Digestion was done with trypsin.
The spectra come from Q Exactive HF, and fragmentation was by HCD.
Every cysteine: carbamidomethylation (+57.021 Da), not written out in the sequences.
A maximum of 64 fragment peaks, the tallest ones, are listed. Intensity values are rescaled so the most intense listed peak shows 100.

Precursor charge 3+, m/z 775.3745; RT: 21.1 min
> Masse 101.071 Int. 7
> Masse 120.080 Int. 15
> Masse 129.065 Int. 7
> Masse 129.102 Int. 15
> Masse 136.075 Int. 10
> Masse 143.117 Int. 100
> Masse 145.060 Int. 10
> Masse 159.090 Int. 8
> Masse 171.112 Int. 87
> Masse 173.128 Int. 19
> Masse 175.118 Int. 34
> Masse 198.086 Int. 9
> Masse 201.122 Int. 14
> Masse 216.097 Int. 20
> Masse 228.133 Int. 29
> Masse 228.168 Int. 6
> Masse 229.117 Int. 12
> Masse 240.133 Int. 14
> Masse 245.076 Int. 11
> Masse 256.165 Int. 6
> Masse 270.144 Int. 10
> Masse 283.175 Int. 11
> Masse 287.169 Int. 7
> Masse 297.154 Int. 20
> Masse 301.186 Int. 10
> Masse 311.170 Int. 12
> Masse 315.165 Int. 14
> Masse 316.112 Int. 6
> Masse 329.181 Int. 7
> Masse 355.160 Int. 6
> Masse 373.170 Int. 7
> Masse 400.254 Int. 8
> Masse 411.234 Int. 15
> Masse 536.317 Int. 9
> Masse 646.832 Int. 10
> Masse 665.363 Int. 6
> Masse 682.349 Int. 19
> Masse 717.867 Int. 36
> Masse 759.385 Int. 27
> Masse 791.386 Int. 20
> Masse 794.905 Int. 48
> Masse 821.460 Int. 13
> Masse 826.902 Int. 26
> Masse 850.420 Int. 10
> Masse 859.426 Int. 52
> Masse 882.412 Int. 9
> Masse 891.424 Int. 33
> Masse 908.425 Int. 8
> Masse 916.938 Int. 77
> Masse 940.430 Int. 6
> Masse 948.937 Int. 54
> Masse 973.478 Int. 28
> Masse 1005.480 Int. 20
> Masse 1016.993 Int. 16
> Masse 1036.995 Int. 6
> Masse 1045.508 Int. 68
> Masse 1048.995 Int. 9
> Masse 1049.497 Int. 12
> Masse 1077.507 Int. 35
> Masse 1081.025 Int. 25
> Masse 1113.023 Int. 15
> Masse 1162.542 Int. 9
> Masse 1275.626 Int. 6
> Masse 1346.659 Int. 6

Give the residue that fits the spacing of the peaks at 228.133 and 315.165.
The peaks are 87.032 apart, matching serine (S) with residue mass 87.032.

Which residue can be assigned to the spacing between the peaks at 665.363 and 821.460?
Subtraction gives 156.097, which matches the residue mass of arginine (R) (156.101).

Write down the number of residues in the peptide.
The peptide is 21 residues long.

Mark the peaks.
y1 +R 175.12
y4 +FLT 536.32
y5 +E 665.36
y6 +R 821.46
y6^2 411.23
y10^2 646.83
y11^2 +A 682.35
y12^2 +A 717.87
y13^2 +M(ox) 791.39
y14^2 +A 826.90
y15^2 +E 891.42
y16^2 +D 948.94
y17^2 +L 1005.48
y18^2 +S 1049.00
y19^2 +G 1077.51
y20^2 +A 1113.02
b2 +VA 171.11
b3 +G 228.13
b4 +S 315.17
y9-NH3 1162.54
y10-NH3 1275.63
y11-NH3 1346.66
y13-CH4SO^2 759.39
y14-CH4SO^2 794.91
y15-CH4SO^2 859.43
y15-H2O^2 882.41
y16-CH4SO^2 916.94
y16-NH3^2 940.43
y17-CH4SO^2 973.48
y18-CH4SO^2 1016.99
y19-CH4SO^2 1045.51
y20-CH4SO^2 1081.03
b4-H2O 297.15
a2 143.12
a4 287.17
int(AG-CO) 101.07
int(AG) 129.07
int(GS) 145.06
int(SL-CO) 173.13
int(AGS-H2O) 198.09
int(SL) 201.12
int(AGS) 216.10
int(LD) 229.12
int(DE) 245.08
int(AAL) 256.17
int(DEA) 316.11
int(AGSL) 329.18
int(GSLD) 373.17
imm(F) 120.08
y18^2 isotope 1049.50

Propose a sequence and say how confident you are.
VAGSLDEAM(ox)AALNEDREFLTR (near certain, 99%)